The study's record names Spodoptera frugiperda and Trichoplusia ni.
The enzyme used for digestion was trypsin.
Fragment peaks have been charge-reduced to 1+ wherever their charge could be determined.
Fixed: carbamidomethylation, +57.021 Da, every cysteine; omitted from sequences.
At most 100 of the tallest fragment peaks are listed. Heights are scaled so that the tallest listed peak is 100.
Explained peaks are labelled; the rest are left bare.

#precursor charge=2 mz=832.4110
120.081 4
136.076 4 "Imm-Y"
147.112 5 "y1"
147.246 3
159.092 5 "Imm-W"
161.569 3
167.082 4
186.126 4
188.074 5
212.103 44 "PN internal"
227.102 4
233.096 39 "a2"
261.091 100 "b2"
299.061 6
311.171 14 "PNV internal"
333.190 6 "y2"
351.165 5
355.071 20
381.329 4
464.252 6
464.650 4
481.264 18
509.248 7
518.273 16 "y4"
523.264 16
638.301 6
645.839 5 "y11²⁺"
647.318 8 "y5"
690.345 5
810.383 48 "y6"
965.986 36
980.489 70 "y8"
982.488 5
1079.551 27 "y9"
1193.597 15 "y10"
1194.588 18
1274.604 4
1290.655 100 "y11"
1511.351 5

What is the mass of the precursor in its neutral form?
It comes to 1662.807 Da, via (m/z − 1.00728) × 2.

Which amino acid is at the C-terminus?
Lysine (K)

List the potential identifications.
MEIPNVGIYEGQWK, near certain

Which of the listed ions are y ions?
y1, y2, y4, y5, y6, y8, y9, y10 and y11.